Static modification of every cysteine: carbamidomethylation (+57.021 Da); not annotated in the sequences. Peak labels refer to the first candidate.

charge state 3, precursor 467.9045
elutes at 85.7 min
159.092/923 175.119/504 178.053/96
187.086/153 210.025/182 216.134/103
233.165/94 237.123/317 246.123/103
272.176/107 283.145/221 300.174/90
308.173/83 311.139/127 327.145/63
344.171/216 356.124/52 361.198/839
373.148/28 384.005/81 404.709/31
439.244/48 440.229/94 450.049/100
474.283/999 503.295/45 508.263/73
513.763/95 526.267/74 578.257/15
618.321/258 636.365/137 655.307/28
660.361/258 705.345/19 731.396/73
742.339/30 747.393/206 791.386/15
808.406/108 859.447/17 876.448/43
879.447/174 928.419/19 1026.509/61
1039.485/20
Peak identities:
- 159.092: imm W
- 175.119: y1
- 216.134: b2
- 283.145: int FY-CO
- 311.139: int FY
- 344.171: y2-NH3
- 361.198: y2
- 474.283: y3
- 526.267: b4
- 655.307: b5
- 660.361: y4
- 742.339: b6
- 747.393: y5
- 928.419: b7
Peptide: SKFYESWLWR (firm)
Modified residues: none
Molecular formula: C69H92N16O16
Monoisotopic mass: 1400.6877 Da
Bonds covered: 7 of 9
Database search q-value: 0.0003
Source protein: Venom factor isoform X1 (LOC106592053, A0ABM3DZ83)
Location: 866-875
Protein's organism: Salmo salar
Observed mass: 1400.692 Da
Stretches of unproven order: S1-K2, F3-Y4

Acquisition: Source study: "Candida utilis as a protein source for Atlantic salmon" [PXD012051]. The biological material was derived from Salmo salar. Sample details: material: blood plasma. The peptides result from digestion with trypsin. The instrument used was Q Exactive.